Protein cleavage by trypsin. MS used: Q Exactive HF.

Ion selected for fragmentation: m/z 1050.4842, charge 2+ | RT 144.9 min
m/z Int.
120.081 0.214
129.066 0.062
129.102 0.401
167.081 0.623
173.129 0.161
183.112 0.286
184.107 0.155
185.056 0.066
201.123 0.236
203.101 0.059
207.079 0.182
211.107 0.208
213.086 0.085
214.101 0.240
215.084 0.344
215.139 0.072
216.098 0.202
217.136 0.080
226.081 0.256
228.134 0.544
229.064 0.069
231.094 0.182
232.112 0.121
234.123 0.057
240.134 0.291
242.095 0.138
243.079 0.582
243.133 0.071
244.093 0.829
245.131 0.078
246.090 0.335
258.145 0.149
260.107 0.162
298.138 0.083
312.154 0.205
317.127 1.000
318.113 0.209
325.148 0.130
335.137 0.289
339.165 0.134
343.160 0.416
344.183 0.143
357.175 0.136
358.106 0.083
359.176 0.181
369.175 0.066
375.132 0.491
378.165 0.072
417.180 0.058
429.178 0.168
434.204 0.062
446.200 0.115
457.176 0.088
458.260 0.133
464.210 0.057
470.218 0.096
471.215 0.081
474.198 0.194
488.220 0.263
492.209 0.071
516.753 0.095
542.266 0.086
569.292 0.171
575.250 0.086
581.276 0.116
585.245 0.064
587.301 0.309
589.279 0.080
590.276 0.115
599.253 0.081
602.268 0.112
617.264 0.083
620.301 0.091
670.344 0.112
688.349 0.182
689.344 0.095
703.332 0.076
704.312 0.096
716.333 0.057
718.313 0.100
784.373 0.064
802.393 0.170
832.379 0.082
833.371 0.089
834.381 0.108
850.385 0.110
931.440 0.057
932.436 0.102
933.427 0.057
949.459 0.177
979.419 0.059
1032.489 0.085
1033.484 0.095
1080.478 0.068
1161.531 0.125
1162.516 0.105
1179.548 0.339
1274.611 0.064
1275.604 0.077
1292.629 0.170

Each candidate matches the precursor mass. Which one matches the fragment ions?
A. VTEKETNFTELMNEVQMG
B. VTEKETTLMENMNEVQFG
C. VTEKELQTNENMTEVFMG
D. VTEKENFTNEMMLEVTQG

Which one? A, VTEKETNFTELMNEVQMG. The counts of b and y ions that match are 12 for A, 4 for B, 4 for C and 5 for D.

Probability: 0.99
Matched peaks:
* 207.08 = y2
* 335.14 = y3
* 434.20 = y4
* 201.12 = b2
* 458.26 = b4
* 587.30 = b5
* 688.35 = b6
* 802.39 = b7
* 949.46 = b8
* 1179.55 = b10
* 590.28 = b10++
* 1292.63 = b11
* 317.13 = y3-H2O
* 318.11 = y3-NH3
* 417.18 = y4-NH3
* 183.11 = b2-H2O
* 312.15 = b3-H2O
* 569.29 = b5-H2O
* 670.34 = b6-H2O
* 784.37 = b7-H2O
* 931.44 = b8-H2O
* 932.44 = b8-NH3
* 1032.49 = b9-H2O
* 1033.48 = b9-NH3
* 516.75 = b9-H2O++
* 1161.53 = b10-H2O
* 1162.52 = b10-NH3
* 581.28 = b10-H2O++
* 1274.61 = b11-H2O
* 1275.60 = b11-NH3
* 703.33 = b12-H2O++
* 173.13 = a2
* 325.15 = NEV-H2O internal
* 339.17 = EVQ-H2O internal
* 343.16 = NEV internal
* 344.18 = TEL internal
* 357.18 = EVQ internal
* 359.18 = LMN internal
* 375.13 = MNE internal
* 378.17 = FTE internal
* 464.21 = TNFT internal
* 471.22 = NEVQ internal
* 474.20 = MNEV internal
* 492.21 = ETNF internal
* 120.08 = imm. F